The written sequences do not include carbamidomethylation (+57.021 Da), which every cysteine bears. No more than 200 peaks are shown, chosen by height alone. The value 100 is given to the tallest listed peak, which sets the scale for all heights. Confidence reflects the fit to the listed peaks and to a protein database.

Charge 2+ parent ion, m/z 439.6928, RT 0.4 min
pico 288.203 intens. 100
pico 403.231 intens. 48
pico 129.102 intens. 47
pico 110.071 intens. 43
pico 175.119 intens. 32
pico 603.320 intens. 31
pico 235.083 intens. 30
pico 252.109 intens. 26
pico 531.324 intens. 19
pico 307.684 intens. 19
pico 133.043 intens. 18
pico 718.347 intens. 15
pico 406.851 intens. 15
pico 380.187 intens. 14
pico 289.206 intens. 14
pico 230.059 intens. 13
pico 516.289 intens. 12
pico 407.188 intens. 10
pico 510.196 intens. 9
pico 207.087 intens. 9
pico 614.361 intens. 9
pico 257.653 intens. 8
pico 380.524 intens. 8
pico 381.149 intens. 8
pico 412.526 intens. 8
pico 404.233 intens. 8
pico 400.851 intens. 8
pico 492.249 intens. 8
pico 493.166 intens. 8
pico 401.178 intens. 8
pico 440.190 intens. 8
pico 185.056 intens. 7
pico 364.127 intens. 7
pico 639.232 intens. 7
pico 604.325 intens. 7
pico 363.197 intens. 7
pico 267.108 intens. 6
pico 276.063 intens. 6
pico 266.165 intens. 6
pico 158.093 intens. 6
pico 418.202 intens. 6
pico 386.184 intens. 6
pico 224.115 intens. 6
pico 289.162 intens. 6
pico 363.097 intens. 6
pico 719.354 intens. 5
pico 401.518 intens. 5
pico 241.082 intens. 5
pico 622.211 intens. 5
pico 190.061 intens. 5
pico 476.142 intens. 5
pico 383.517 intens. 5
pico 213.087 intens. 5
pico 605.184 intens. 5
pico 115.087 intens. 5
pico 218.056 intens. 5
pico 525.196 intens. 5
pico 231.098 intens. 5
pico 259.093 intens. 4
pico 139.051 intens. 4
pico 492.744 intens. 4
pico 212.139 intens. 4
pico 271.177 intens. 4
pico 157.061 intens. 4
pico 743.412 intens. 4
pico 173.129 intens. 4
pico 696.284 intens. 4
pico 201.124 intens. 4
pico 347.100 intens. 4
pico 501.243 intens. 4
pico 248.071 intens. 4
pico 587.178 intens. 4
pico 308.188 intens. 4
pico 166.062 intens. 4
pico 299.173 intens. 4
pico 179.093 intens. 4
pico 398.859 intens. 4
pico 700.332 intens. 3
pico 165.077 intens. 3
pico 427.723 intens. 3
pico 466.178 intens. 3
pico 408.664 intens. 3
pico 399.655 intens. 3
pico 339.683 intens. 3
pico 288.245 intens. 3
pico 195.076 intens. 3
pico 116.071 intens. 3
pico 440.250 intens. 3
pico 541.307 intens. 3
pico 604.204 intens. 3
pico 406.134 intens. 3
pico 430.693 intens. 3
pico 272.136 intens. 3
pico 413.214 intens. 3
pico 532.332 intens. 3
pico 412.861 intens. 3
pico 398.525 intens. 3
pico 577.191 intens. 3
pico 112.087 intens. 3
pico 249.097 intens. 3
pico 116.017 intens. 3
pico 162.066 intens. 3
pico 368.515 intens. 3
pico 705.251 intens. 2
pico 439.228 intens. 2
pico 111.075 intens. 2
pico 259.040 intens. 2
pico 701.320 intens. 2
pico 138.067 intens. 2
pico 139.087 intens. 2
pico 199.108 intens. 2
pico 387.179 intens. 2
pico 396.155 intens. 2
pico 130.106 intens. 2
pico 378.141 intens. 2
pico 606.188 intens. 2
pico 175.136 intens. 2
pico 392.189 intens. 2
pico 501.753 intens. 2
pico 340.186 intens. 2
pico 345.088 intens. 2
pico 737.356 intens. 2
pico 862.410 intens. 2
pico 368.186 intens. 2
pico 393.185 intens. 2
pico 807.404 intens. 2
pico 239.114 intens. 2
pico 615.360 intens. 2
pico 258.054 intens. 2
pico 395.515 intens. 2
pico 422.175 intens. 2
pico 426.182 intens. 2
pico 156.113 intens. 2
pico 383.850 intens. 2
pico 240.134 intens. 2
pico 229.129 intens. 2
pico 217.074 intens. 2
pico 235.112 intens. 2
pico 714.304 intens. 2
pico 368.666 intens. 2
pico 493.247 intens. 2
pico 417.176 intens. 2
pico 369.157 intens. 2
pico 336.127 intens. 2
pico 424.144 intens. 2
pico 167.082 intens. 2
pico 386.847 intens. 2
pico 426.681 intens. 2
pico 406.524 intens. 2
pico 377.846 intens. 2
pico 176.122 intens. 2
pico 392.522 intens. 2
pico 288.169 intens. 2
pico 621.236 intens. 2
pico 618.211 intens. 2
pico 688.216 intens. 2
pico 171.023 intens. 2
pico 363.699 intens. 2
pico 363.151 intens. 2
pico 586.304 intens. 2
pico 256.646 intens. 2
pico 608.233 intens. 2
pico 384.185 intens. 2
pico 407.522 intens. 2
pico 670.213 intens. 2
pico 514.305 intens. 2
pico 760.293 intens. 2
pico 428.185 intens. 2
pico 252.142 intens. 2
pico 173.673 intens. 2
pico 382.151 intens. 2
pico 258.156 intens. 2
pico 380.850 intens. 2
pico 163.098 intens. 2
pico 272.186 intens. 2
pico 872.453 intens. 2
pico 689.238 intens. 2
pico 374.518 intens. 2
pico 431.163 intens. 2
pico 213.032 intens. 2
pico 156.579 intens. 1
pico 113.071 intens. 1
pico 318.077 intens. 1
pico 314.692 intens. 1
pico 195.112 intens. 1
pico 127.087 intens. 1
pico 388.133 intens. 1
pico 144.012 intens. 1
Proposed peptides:
- CDSLNNR (probable)
Mods: only the fixed ones
Elemental formula: C32H55N13O14S
Theoretical neutral mass: 877.3712 Da
Share of listed intensity explained: 15%
Taxon: Homo sapiens
Precursor neutral mass: 877.371 Da
Order not shown by the fragments: L4-N5
Assignments: 175.119 is y1, 289.162 is y2, 516.289 is y4, 603.320 is y5, 718.347 is y6, 276.063 is b2, 363.097 is b3, 158.093 is y1-NH3, 272.136 is y2-NH3, 700.332 is y6-H2O, 701.320 is y6-NH3, 258.054 is b2-H2O, 345.088 is b3-H2O, 133.043 is a1, 248.071 is a2, 112.087 is imm. R-NH3, 176.122 is y1 M+1, 604.325 is y5 M+1, 719.354 is y6 M+1

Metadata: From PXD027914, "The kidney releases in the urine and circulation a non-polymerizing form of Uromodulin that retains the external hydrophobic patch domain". The sample was taken from Homo sapiens. Conditions of this sample: material: urine; method: Orbitrap Exploris 480, FAIMS 3 compensation voltages, 180 min gradient. Digestion of the proteins employed trypsin. The fragments were produced by HCD.